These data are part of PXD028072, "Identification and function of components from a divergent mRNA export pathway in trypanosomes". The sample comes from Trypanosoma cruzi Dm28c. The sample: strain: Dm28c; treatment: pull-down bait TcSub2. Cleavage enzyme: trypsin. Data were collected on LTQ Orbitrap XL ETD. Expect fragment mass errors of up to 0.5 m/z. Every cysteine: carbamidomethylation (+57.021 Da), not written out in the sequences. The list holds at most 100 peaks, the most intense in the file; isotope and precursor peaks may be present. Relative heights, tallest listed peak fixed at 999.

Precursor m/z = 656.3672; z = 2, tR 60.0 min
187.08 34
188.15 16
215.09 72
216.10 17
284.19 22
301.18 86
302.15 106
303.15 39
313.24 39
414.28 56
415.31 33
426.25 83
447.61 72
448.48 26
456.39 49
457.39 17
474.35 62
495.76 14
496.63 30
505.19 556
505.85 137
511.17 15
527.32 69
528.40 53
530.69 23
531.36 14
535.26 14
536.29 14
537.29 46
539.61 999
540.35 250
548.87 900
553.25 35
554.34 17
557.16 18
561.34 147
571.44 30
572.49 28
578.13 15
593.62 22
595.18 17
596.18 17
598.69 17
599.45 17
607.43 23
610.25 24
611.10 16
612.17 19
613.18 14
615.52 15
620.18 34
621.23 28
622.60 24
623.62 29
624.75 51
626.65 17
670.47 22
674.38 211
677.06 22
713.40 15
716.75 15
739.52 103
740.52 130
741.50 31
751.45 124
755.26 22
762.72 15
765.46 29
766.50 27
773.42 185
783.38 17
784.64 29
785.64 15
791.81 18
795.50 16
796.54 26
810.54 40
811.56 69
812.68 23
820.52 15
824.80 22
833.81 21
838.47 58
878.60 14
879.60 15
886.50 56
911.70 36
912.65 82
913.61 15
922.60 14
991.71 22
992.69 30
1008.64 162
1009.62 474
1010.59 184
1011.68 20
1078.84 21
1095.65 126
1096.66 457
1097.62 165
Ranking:
  (+26.02)-NGDLLVLSPTTR [90%]
Modified residues: an acetaldehyde adduct on the N-terminus
Theoretical neutral mass: 1310.7194 Da
Precursor error: +0.3 ppm
Matched intensity: 32%
Bonds covered: 6 of 11
Stretches of unproven order: N1-D3, P9-R12
Identified fragments: b3+ 313.24, b4+ 426.25, y4+ 474.35, y10-H2O++ 548.87, y5+ 561.34, y6+ 674.38, b7+ 751.45, y7+ 773.42, a8+ 810.54, b8+ 838.47, y8+ 886.50, a10+ 1008.64, y10-H2O+ 1096.66